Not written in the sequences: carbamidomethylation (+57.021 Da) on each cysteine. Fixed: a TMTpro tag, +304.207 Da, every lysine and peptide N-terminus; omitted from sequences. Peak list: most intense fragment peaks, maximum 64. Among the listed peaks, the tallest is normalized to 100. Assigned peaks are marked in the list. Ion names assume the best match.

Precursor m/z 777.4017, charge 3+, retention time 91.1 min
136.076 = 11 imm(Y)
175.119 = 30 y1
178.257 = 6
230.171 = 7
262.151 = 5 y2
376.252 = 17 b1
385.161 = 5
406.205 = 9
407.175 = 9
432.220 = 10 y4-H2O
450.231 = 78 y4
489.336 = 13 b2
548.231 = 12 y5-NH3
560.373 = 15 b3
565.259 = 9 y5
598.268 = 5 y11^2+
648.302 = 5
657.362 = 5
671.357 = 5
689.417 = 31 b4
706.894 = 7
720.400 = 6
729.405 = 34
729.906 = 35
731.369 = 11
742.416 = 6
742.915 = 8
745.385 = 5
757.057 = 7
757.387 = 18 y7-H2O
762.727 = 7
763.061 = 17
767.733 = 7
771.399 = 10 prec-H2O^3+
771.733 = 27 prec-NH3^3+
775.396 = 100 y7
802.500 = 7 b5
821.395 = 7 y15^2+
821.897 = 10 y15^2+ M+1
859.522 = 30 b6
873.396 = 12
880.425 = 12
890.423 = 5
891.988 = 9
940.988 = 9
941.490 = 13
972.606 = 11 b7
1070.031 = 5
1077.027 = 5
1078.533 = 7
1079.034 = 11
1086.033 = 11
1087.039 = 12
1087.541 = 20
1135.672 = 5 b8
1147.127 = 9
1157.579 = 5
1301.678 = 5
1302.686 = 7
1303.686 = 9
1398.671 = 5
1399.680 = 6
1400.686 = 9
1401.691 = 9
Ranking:
1) AIAELGIYPAVDPLDSTSR and a calcium ion in place of two protons (+37.947 Da), position not fixed by the fragments (fairly confident)
Protein match: ATP synthase F(1) complex catalytic subunit beta, mitochondrial (Atp5f1b, P56480) | Organism: Mus musculus | Neutral mass: 2329.183 Da

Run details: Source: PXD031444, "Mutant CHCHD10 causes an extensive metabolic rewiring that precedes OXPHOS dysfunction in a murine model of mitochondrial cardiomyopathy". The material is from Mus musculus. Conditions of this sample: material: heart. The protease here was trypsin. Peptides were fragmented with HCD and the spectra were recorded on Orbitrap Fusion Lumos.